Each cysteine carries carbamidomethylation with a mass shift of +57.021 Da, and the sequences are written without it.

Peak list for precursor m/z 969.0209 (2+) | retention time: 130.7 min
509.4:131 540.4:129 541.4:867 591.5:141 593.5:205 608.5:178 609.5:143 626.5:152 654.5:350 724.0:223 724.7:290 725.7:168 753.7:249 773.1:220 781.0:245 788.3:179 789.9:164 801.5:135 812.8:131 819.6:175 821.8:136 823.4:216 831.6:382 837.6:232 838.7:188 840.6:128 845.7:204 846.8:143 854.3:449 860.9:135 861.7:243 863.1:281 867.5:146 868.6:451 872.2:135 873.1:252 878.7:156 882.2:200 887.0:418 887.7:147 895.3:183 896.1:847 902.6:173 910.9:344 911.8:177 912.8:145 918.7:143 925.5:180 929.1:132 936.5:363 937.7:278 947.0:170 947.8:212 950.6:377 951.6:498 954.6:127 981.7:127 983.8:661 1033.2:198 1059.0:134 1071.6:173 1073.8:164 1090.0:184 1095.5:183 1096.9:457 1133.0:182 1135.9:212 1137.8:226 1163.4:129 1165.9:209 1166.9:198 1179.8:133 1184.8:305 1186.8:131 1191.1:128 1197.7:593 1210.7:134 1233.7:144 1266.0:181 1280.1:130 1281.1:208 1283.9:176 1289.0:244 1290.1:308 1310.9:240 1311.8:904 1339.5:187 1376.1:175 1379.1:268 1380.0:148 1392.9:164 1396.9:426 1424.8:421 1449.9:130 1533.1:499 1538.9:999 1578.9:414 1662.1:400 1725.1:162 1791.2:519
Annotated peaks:
y4	541.4
b6-H2O	608.5
b6	626.5
y5	654.5
y14²⁺	819.6
b15²⁺	831.6
y15²⁺	863.1
y7	868.6
b16²⁺	896.1
b9	954.6
y8	983.8
y9	1096.9
y10-H2O	1179.8
b11	1184.8
y10	1197.7
b12	1283.9
y11	1311.8
b13	1396.9
y12	1424.8
b14	1533.1
y13	1538.9
b15	1662.1
y15	1725.1
b16	1791.2
Interpretation: LVSVNLNTIDDVLK(+8.01)EEQ
Probability: 99%
Also possible: n/a
PTMs: a heavy SILAC label on K14
Bond coverage: 15 of 16
From protein: Chromosome partition protein Smc (smc, A0A0H3K892)
Protein positions: 1172-1188
Species: Staphylococcus aureus
Precursor neutral mass: 1936.027 Da
Order not fixed by the main ion series: L1-V2

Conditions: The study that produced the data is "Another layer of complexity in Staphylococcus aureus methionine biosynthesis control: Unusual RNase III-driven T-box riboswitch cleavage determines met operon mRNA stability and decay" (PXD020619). Sample: Staphylococcus aureus subsp. aureus str. Newman. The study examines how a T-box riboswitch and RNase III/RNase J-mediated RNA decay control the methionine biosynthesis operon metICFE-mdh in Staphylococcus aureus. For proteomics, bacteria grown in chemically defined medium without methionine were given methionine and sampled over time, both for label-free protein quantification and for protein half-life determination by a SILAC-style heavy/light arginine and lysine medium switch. The protein sample was treated with trypsin for digestion. Spectra were acquired by CID fragmentation. Fragment m/z values are accurate only to about 0.5.